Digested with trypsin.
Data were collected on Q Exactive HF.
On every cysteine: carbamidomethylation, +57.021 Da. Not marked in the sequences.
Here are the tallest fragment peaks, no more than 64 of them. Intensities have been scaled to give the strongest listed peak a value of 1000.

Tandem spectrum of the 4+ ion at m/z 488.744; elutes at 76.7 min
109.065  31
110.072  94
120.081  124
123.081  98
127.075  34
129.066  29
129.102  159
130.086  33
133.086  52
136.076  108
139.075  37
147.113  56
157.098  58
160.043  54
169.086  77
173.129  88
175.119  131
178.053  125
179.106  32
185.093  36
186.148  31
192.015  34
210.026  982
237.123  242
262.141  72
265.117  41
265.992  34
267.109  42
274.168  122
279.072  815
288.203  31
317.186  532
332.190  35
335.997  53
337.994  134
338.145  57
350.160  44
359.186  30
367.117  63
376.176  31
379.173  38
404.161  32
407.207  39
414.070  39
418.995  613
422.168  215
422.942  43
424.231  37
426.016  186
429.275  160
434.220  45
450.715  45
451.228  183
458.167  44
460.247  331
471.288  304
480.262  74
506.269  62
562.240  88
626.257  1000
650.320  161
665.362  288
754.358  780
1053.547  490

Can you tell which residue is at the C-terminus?
It is lysine (K).

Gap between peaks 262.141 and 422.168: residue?
Delta = 160.027; match: cysteine (C) with carbamidomethylation (residue mass 160.031).

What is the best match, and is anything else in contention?
1. SPTYAEHLSVIKGFCDK: 0.99

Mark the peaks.
147.113 is y1 | 262.141 is y2 | 422.168 is y3 | 626.257 is y5 | 754.358 is y6 | 434.220 is y7++ | 1053.547 is y9 | 185.093 is b2 | 129.102 is y1-H2O | 130.086 is y1-NH3 | 404.161 is y3-H2O | 157.098 is a2 | 338.145 is internal-AEH | 451.228 is internal-AEHL | 110.072 is Imm-H | 120.081 is Imm-F | 136.076 is Imm-Y

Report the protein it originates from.
Peroxisomal biogenesis factor 11 (CHLRE_06g263300v5, A0A2K3DMT5), residues 2 to 18.